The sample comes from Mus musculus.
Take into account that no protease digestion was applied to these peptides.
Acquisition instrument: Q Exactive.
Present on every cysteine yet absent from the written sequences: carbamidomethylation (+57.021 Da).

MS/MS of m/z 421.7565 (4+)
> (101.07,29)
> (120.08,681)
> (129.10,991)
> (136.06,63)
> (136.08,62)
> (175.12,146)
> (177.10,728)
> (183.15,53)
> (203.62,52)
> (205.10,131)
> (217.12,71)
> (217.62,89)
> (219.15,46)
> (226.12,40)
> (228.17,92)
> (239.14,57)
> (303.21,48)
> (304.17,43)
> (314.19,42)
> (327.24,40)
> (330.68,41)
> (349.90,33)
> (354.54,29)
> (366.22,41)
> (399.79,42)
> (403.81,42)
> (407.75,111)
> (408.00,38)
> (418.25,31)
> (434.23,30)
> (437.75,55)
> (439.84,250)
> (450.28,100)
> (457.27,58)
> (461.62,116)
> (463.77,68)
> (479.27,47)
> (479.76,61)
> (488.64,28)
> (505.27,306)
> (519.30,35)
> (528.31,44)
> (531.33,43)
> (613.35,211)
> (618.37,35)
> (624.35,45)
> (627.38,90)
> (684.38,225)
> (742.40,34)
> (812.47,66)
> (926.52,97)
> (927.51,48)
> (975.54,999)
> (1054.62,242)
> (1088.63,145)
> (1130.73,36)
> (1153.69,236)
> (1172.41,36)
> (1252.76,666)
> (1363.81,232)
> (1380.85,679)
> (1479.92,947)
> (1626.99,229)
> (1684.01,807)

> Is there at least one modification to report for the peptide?
No.

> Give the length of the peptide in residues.
14 residues.

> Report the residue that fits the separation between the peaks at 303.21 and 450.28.
The spacing of 147.07 matches phenylalanine (F), whose residue mass is 147.07.

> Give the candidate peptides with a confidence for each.
GFVKVVKNKAYFKR [0.99]

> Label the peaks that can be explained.
| m/z | ion |
|---|---|
| 120.08 | imm F |
| 136.08 | imm Y |
| 175.12 | y1 |
| 177.10 | a2 |
| 205.10 | b2 |
| 228.17 | internal VK |
| 303.21 | y2 |
| 304.17 | b3 |
| 327.24 | internal VKV |
| 418.25 | y10^3+ |
| 450.28 | y3 |
| 463.77 | y7^2+ |
| 519.30 | y8-17^2+ |
| 531.33 | b5 |
| 613.35 | y4 |
| 618.37 | y10-17^2+ |
| 684.38 | y5 |
| 812.47 | y6 |
| 926.52 | y7 |
| 1054.62 | y8 |
| 1153.69 | y9 |
| 1252.76 | y10 |
| 1380.85 | y11 |
| 1479.92 | y12 |
| 1626.99 | y13 |
| 1684.01 | p |